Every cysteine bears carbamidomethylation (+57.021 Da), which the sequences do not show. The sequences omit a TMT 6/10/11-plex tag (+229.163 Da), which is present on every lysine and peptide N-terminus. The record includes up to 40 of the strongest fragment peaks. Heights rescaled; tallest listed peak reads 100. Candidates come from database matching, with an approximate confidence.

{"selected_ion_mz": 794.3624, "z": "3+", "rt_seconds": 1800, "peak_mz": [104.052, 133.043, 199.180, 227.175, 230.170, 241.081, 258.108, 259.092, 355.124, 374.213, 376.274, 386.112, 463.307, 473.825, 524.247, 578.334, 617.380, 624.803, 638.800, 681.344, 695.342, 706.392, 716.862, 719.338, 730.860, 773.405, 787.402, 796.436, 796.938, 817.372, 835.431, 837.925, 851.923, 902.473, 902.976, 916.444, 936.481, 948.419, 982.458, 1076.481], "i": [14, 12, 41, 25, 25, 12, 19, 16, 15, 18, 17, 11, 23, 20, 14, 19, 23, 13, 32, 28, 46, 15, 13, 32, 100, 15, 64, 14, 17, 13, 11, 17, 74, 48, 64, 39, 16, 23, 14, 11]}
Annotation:
b12++	730.860
b14++	851.923
b13++	787.402
b11++	695.342
b15++	916.444
b10++	638.800
b5	719.338
intact tag	230.170
y2-H2O	258.108
y2-NH3	259.092
b8++	524.247
immonium C(cam)	133.043
Best hit: GSETDGRDQTIALEECNQE
Assignment confidence: 90%
Monoisotopic mass: 2380.0652 Da | Precursor error: +0.1 ppm | Cleavages seen: 8 of 18 | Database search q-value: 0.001 | Organism: Homo sapiens | Termini: one end was not made by the enzyme | Order not fixed by the main ion series: G1-D5, G6-D8, Q9-T10, C16-E19

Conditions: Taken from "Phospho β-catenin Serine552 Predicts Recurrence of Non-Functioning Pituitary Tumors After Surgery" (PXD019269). The sample analysed here came from Homo sapiens. Experimental condition: material: pituitary tumour tissue; clinical group: non-functioning pituitary tumour; extract: TiO2 phosphopeptide enrichment; tmt channels: non-invasive/non-recurrent (126), invasive (127, 129), recurrent (130); fraction: bRPLC fraction 12. The proteins were cleaved with trypsin. Tandem mass spectra were obtained on LTQ Orbitrap by means of HCD fragmentation.